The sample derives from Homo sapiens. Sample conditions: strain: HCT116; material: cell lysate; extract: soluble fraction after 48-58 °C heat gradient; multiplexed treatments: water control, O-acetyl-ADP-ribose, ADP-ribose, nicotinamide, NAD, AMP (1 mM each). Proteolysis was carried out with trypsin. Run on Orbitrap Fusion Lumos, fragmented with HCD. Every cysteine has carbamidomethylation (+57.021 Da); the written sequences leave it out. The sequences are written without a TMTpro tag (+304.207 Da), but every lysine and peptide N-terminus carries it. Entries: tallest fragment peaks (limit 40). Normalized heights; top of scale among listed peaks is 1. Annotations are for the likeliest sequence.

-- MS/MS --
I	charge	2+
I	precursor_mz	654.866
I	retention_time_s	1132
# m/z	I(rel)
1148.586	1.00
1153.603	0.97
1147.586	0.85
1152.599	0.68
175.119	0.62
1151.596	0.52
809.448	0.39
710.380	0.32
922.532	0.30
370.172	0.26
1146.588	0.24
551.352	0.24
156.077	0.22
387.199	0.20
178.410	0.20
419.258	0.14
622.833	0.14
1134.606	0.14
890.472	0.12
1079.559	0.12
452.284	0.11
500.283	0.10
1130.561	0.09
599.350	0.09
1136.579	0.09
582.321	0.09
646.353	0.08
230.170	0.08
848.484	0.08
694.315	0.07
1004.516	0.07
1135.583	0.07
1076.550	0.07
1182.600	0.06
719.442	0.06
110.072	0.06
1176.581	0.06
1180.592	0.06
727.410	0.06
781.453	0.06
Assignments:
ion	m/z
y1 +R	175.119
y3 +PD	387.199
y4 +L	500.283
y5 +V	599.350
y6 +Q	727.410
y7 +Y	890.472
b1 +N	419.258
b2 +Y	582.321
b3 +Q	710.380
b4 +V	809.448
b5 +L	922.532
b7 +PD	1134.606
y3-NH3	370.172
a4	781.453
precursor-NH3++	646.353
Plausible peptides:
1) NYQVLPDR	99%
Mods: only the fixed ones
Calculated mass: 1307.7158 Da
Explained intensity: 32%
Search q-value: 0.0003
From protein: tRNA (adenine(58)-N(1))-methyltransferase non-catalytic subunit TRM6 (TRMT6, Q9UJA5)
Position in protein: 432-439
Species: Homo sapiens